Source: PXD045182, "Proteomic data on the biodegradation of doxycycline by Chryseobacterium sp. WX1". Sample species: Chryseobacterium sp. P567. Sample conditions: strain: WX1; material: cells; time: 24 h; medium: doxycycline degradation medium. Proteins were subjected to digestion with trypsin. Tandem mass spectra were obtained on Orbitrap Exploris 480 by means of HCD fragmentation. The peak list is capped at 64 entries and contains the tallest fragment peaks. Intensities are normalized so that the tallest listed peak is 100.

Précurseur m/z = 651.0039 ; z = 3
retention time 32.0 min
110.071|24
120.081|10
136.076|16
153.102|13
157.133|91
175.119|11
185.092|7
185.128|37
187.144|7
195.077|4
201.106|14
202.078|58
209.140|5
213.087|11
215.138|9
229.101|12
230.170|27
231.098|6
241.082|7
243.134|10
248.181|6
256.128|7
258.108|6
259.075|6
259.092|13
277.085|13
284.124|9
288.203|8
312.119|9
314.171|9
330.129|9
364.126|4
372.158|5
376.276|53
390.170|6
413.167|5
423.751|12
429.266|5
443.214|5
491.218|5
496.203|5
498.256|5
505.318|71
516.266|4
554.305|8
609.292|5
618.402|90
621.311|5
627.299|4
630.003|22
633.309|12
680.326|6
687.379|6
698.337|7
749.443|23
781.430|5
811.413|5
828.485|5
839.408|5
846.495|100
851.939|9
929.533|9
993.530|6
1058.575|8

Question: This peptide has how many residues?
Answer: Length: 15 residues.

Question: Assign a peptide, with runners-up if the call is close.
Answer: AIEEATTLEM[Oxidation]PMLEK[TMT6plex]
Assignment confidence: confident, 99%
Other candidates: nothing close

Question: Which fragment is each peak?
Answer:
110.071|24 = none
120.081|10 = none
136.076|16 = none
153.102|13 = none
157.133|91 = a2
175.119|11 = none
185.092|7 = none
185.128|37 = b2
187.144|7 = int TL-CO
195.077|4 = none
201.106|14 = int PM-CO
202.078|58 = none
209.140|5 = none
213.087|11 = none
215.138|9 = int TL
229.101|12 = int PM
230.170|27 = cleaved tag
231.098|6 = int EE-CO
241.082|7 = int EE-H2O
243.134|10 = int IE
248.181|6 = none
256.128|7 = none
258.108|6 = none
259.075|6 = int EM[Oxidation]-H2O
259.092|13 = int EE
277.085|13 = int EM[Oxidation]
284.124|9 = none
288.203|8 = none
312.119|9 = int EEA-H2O
314.171|9 = b3
330.129|9 = int EEA
364.126|4 = none
372.158|5 = int LEM[Oxidation]-H2O
376.276|53 = y1
390.170|6 = int LEM[Oxidation]
413.167|5 = none
423.751|12 = y5++
429.266|5 = none
443.214|5 = b4
491.218|5 = int TLEM[Oxidation]
496.203|5 = none
498.256|5 = none
505.318|71 = y2
516.266|4 = none
554.305|8 = none
609.292|5 = none
618.402|90 = y3
621.311|5 = none
627.299|4 = none
630.003|22 = none
633.309|12 = none
680.326|6 = none
687.379|6 = none
698.337|7 = b7-H2O
749.443|23 = y4
781.430|5 = none
811.413|5 = b8-H2O
828.485|5 = y5-H2O
839.408|5 = none
846.495|100 = y5
851.939|9 = none
929.533|9 = y6-CH4SO
993.530|6 = y6
1058.575|8 = y7-CH4SO

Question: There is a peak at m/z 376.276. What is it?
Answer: At m/z 376.276 the ion is y1, which denotes the last residue (K), charge 1+.